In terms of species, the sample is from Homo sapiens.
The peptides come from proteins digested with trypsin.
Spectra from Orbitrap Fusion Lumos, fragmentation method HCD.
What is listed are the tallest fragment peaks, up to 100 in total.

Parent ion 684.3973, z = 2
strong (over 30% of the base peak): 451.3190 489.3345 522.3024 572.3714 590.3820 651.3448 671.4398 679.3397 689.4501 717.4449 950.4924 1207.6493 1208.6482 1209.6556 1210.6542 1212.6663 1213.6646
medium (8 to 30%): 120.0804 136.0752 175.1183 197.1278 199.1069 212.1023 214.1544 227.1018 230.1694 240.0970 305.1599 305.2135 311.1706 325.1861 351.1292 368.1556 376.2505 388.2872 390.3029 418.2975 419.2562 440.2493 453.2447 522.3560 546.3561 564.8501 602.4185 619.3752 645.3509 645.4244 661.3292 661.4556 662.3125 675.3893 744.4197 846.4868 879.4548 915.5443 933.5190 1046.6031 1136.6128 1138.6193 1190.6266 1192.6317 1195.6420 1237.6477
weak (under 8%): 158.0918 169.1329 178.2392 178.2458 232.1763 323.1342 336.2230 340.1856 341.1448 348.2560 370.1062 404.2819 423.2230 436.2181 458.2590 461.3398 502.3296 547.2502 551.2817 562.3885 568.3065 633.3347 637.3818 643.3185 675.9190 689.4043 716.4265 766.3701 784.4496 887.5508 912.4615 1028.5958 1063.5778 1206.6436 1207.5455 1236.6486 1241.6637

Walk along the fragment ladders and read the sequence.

Precursor m/z 684.3973 at 2+ works out to 1366.780 Da neutral mass.

y series, reading in from the C-terminus, initial value water plus a proton (19.018):
y1 175.1183: +156.1005 = R
y(n) 522.3024: +347.1841 = a stretch that the mass alone does not identify
y(n) 651.3448: +129.0424 = E
y(n) 766.3701: +115.0253 = D
y(n) 879.4548: +113.0847 = L/I
y(n) 950.4924: +71.0376 = A
Step from the final y ion to the whole peptide (MH+): 417.29 = L/I with the terminal +304.21

b series | from N-terminus | start H+ (1.007):
b1 418.2975: +417.2902 = L/I with the terminal +304.21
b2 489.3345: +71.0370 = A
b3 602.4185: +113.0840 = L/I
b4 717.4449: +115.0264 = D
b5 846.4868: +129.0419 = E
b6 933.5190: +87.0322 = S
b7 1046.6031: +113.0841 = L/I
Beyond the last b ion, up to the whole peptide (MH+, less water): 303.17 = maybe F + R; order not shown

Joining the ladders at b 1046.6031 and y 175.1183: 147.07 = F

Assigned peptide [TMTpro]-LALDESLFR, theoretical mass 1366.778 Da. Caveat: nothing in these steps tells L from I.

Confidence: 99%
Fragment ions: 175.1183 is y1, 522.3024 is y4, 651.3448 is y5, 766.3701 is y6, 879.4548 is y7, 950.4924 is y8, 418.2975 is b1, 489.3345 is b2, 602.4185 is b3, 717.4449 is b4, 846.4868 is b5, 933.5190 is b6, 1046.6031 is b7, 158.0918 is y1-NH3, 305.1599 is y2-NH3, 633.3347 is y5-H2O, 1028.5958 is b7-H2O, 390.3029 is a1, 461.3398 is a2, 689.4501 is a4, 675.3893 is parent-H2O 2+, 120.0804 is imm. F, 305.2135 is tag ion